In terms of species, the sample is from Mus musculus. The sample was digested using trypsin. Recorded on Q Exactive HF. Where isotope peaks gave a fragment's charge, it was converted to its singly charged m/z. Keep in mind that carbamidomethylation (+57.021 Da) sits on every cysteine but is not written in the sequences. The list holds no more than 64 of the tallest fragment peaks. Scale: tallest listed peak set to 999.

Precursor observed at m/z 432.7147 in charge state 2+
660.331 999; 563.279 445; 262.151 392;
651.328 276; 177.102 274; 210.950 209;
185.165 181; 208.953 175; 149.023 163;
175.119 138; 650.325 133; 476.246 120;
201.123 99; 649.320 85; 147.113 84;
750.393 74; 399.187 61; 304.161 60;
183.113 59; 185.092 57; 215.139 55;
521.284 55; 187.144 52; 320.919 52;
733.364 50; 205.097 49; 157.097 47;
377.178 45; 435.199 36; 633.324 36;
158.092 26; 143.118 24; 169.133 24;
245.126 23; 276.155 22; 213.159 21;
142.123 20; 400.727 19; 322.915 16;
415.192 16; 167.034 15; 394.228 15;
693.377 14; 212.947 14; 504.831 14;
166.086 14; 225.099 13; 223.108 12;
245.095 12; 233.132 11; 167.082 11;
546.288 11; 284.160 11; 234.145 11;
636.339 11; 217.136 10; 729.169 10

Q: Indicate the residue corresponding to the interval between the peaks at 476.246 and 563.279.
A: The gap comes to 87.033. The residue that fits is serine (S), residue mass 87.032.

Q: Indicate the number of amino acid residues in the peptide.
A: The peptide is 8 residues long.

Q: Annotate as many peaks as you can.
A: 157.097 is internal-PS-CO, 158.092 is y1-NH3, 167.082 is internal-PS-H2O, 175.119 is y1, 177.102 is a2, 185.092 is internal-PS, 205.097 is b2, 245.126 is y2-NH3, 262.151 is y2, 284.160 is internal-PSV, 377.178 is y3, 399.187 is internal-PSVD, 476.246 is y4, 563.279 is y5, 660.331 is y6

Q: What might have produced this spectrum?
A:
1. GFPSVDSR (prob. 0.99)

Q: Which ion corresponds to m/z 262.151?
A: m/z: 262.151 | Ion: y2 | Description: the last 2 residues (SR), charge 1+

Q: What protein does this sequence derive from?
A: Heterogeneous nuclear ribonucleoprotein L (Hnrnpl, G5E924), residues 311 to 318.